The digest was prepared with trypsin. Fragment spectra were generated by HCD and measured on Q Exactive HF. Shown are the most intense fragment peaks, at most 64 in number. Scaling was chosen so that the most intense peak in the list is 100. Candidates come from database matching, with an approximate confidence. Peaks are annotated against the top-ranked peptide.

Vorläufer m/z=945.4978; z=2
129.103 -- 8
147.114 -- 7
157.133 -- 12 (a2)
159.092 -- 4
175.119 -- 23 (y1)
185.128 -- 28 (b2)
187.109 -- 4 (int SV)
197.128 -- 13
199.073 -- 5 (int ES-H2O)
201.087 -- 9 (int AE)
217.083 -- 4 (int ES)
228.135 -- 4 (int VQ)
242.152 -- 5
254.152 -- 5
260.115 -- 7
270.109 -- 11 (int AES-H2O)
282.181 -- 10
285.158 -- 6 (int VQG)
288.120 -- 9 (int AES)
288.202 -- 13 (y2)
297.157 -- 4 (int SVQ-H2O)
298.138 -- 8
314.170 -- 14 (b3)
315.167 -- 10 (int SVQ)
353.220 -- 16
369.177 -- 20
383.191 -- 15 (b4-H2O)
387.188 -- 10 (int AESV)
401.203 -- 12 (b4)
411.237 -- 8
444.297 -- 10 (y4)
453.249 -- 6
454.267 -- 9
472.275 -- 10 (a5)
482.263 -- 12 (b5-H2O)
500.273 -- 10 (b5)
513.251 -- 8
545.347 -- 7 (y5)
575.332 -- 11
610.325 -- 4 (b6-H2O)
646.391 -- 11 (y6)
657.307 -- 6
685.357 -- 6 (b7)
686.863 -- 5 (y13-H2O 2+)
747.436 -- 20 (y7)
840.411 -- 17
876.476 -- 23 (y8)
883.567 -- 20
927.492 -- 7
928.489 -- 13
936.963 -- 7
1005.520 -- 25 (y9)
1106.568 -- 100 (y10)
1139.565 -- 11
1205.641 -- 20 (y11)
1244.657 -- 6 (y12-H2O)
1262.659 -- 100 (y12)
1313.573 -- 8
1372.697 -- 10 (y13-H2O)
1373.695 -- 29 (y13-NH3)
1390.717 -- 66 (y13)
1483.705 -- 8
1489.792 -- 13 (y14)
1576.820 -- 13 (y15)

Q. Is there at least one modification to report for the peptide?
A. No, none.

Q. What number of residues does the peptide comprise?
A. It has 18 residues.

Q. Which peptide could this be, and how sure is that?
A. IAESVQGVTEETTTGVLR
Assignment confidence: secure, 99%

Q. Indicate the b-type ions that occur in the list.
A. b2, b3, b4, b5 and b7.